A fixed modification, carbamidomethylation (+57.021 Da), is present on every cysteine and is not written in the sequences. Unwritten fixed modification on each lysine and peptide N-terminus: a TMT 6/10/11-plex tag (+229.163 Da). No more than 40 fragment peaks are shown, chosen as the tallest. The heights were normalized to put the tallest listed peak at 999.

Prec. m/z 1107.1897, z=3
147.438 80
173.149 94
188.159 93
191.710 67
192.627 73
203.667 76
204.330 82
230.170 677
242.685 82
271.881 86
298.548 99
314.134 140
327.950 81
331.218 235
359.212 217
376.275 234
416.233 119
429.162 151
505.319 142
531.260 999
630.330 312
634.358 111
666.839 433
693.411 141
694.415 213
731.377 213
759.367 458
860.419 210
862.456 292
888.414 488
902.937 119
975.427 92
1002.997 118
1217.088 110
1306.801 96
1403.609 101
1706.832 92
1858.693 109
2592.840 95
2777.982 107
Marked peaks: 230.170 = whole tag | 314.134 = int(PTD) | 331.218 = a1 | 359.212 = b1 | 376.275 = y1 | 416.233 = b2 | 429.162 = int(PTDD) | 505.319 = y2 | 531.260 = b3 | 630.330 = b4 | 634.358 = y3 | 666.839 = y10(2+) | 731.377 = a5 | 759.367 = b5 | 860.419 = a6 | 862.456 = y5 | 888.414 = b6 | 1403.609 = b11 | 1706.832 = y14
Candidate: EGDVEEPTDDSLPTTGDAGGREPMEEK
Estimated probability: 99%
Calculated mass: 3318.5451 Da
Error: +0.6 ppm
Cleavages seen: 13 of 26
Neutral mass: 3318.547 Da

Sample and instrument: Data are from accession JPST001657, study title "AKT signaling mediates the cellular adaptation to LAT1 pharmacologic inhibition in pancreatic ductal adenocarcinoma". The sample was sourced from Homo sapiens. Recorded for this sample: strain: MIA PaCa-2; material: cells. Proteins were digested with trypsin. Instrument of acquisition: Q Exactive.